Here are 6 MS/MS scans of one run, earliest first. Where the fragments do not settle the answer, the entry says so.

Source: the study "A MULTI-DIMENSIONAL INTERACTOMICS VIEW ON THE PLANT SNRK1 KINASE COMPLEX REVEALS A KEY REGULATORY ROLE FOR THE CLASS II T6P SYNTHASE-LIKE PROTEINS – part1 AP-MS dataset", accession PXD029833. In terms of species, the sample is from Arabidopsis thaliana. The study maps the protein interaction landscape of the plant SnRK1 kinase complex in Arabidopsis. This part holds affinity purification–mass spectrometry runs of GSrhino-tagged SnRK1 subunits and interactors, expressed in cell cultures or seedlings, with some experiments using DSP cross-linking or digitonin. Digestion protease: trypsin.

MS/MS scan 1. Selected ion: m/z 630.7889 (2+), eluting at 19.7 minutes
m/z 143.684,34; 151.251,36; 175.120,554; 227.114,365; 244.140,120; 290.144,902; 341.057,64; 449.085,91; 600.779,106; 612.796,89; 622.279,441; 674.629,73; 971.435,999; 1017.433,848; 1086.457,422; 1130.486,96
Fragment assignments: 175.120 y1 | 290.144 y2 | 1017.433 y8 | 244.140 b2 | 971.435 b8 | 1086.457 b9 | 227.114 b2-NH3 | 622.279 precursor-NH3^2
Peptide: SRPYSQHDDR [moderate, 80%]

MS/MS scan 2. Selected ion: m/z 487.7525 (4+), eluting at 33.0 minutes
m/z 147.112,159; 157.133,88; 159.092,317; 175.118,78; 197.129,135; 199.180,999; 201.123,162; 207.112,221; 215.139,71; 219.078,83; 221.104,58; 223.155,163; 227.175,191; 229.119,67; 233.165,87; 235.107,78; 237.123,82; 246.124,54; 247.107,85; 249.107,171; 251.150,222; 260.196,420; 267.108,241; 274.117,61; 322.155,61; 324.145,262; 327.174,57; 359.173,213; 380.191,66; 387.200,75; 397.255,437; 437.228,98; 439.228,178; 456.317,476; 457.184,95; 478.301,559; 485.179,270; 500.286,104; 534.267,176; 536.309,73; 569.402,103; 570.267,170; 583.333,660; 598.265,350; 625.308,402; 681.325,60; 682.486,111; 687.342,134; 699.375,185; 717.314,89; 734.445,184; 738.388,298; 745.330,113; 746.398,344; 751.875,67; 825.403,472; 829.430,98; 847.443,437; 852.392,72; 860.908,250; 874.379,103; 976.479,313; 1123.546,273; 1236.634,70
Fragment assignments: 147.112 y1 | 260.196 y2 | 397.255 y3 | 583.333 y4 | 746.398 y5 | 847.443 y6 | 976.479 y7 | 1123.546 y8 | 1236.634 y9 | 687.342 y10^2 | 751.875 y11^2 | 860.908 y13^2 | 227.175 b2 | 829.430 y6-H2O | 852.392 y13-NH3^2 | 199.180 a2 | 219.078 int. AM(+15.99) | 223.155 int. HL-CO | 251.150 int. HL | 267.108 int. EH | 324.145 int. WH | 380.191 int. EHL | 437.228 int. WHL | 485.179 int. AM(+15.99)EH | 159.092 Imm-W
Peptide: LIAM(+15.99)EHLFETYWHLK with an M+1 precursor [very high, 99%]
Calculated monoisotopic mass: 1945.9760 Da

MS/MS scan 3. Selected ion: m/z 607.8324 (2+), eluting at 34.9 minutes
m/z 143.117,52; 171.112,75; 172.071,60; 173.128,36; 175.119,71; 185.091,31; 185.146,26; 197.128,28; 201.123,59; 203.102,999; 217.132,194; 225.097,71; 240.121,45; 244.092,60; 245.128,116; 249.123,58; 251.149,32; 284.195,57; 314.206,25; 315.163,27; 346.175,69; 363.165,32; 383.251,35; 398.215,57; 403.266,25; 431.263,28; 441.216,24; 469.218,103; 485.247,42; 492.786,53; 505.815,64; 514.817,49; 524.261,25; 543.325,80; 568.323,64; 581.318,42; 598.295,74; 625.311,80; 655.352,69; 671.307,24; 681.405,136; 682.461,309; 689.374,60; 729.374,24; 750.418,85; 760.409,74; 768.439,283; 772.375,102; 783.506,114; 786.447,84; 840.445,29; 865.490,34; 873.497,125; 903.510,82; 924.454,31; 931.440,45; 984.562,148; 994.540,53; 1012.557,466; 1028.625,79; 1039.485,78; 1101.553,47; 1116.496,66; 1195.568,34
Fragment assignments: 203.102 y2 | 671.307 y6 | 171.112 b2 | 284.195 b3 | 431.263 b4 | 681.405 b6 | 768.439 b7 | 865.490 b8 | 1012.557 b9 | 185.091 y2-H2O | 994.540 b9-H2O | 143.117 a2 | 403.266 a4 | 984.562 a9 | 217.132 int. PF-CO | 225.097 int. HS | 245.128 int. PF | 251.149 int. LH | 398.215 int. FLH | 469.218 int. HSPF | 485.247 int. FLHS
Peptide: LGIFLHSPFPS [very high, 99%]
Calculated monoisotopic mass: 1213.6495 Da

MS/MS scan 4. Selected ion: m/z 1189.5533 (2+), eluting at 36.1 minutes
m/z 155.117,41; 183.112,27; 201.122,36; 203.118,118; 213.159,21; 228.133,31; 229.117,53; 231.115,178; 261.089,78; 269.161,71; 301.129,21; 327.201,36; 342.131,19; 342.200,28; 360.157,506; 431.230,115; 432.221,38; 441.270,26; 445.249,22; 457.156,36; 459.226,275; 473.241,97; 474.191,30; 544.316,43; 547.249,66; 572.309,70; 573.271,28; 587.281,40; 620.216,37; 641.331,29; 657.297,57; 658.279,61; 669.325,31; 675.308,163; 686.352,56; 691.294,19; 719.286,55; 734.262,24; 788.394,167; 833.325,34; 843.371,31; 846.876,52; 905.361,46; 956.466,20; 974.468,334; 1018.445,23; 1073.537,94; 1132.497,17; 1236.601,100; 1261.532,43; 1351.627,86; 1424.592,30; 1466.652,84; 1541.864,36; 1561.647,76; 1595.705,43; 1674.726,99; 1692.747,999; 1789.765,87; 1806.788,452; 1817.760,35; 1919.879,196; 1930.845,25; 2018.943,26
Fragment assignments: 269.161 y2 | 432.221 y3 | 547.249 y4 | 675.308 y5 | 788.394 y6 | 974.468 y7 | 1073.537 y8 | 1236.601 y9 | 1351.627 y10 | 1466.652 y11 | 1595.705 y12 | 1692.747 y13 | 846.876 y13^2 | 1806.788 y14 | 1919.879 y15 | 2018.943 y16 | 231.115 b2 | 360.157 b3 | 459.226 b4 | 572.309 b5 | 686.352 b6 | 657.297 y5-H2O | 658.279 y5-NH3 | 956.466 y7-H2O | 1674.726 y13-H2O | 1789.765 y14-NH3 | 669.325 b6-NH3 | 203.118 a2 | 431.230 a4 | 544.316 a5 | 201.122 int. EV-CO | 213.159 int. VI | 228.133 int. IN | 229.117 int. EV | 261.089 int. ME | 301.129 int. YH | 327.201 int. VIN | 342.131 int. PED | 342.200 int. EVI | 457.156 int. PEDD | 473.241 int. MEVI | 620.216 int. PEDDY | 719.286 int. PEDDYV
Peptide: VMEVINPEDDYVWIQDYHL [very high, 99%]
Calculated monoisotopic mass: 2377.0936 Da

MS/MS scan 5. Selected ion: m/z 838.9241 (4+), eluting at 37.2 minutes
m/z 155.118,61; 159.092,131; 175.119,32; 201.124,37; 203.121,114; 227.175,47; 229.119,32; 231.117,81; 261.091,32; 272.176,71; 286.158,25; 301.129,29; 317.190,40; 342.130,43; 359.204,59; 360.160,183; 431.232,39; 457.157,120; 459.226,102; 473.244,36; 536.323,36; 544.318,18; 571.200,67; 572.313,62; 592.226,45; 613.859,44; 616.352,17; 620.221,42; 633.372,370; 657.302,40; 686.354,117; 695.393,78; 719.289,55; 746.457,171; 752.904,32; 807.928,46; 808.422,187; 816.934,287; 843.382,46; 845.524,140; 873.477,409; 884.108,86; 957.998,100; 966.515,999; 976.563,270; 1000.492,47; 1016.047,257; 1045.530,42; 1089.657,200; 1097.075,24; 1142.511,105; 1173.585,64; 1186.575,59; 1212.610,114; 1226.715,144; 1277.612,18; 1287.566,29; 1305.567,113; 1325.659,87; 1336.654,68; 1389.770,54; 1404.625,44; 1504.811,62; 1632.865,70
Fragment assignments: 175.119 y1 | 536.323 y4 | 633.372 y5 | 317.190 y5^2 | 746.457 y6 | 845.524 y7 | 976.563 y8 | 1089.657 y9 | 1226.715 y10 | 613.859 y10^2 | 1389.770 y11 | 695.393 y11^2 | 1504.811 y12 | 752.904 y12^2 | 1632.865 y13 | 816.934 y13^2 | 873.477 y14^2 | 966.515 y15^2 | 1016.047 y16^2 | 1212.610 y19^2 | 231.117 b2 | 360.160 b3 | 459.226 b4 | 572.313 b5 | 686.354 b6 | 616.352 y5-NH3 | 807.928 y13-H2O^2 | 808.422 y13-NH3^2 | 957.998 y15-NH3^2 | 203.121 a2 | 431.232 a4 | 544.318 a5 | 201.124 int. EV-CO | 229.119 int. EV | 261.091 int. ME | 301.129 int. YH | 473.244 int. MEVI | 159.092 Imm-W
Peptide: VMEVINP(+15.99)EDDYVWIQDYHLMVLPTFLR with an M+1 precursor [high, 85%]; alternatively VMEVINPEDDYVW(+15.99)IQDYHLMVLPTFLR with an M+1 precursor [very low, 5%]
Positional isomers that this scan does not fully resolve.
Calculated monoisotopic mass: 3350.6356 Da

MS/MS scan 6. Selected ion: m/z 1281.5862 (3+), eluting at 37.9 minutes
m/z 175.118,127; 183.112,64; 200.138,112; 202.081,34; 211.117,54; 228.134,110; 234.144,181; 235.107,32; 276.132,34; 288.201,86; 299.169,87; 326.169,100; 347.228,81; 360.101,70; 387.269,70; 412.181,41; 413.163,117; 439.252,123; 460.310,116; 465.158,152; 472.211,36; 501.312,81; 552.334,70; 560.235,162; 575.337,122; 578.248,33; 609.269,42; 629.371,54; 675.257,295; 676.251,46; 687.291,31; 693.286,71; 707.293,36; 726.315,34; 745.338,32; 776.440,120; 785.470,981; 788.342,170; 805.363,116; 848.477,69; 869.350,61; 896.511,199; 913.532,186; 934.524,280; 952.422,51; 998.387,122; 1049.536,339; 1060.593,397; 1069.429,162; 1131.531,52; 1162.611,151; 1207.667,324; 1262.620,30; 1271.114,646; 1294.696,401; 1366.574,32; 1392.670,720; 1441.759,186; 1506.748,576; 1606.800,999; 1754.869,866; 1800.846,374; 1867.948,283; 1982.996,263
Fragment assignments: 234.144 y2 | 347.228 y3 | 460.310 y4 | 575.337 y5 | 785.470 y7 | 913.532 y8 | 1060.593 y9 | 1207.667 y10 | 1294.696 y11 | 1441.759 y12 | 1800.846 y15 | 299.169 b3 | 609.269 b5 | 869.350 b7 | 998.387 b8 | 1069.429 b9 | 896.511 y8-NH3 | 1366.574 b12-H2O | 326.169 int. PLD | 360.101 int. DED | 439.252 int. PLDL | 552.334 int. PLDLI
Peptide: GLQYM(+15.99)EMEAN(+0.98)LSNSEVDIDEDFSFFQPLDLISK with an M+1 precursor [low, 40%]; alternatively GLQYM(+15.99)EMEANLSN(+0.98)SEVDIDEDFSFFQPLDLISK with an M+1 precursor [very low, 25%]; alternatively GLQYM(+15.99)EMEANLSNSEVDIDEDFSFFQPLDLISK with an M+2 precursor [very low, 25%]
Deamidation and a 13C precursor both add about 1 Da.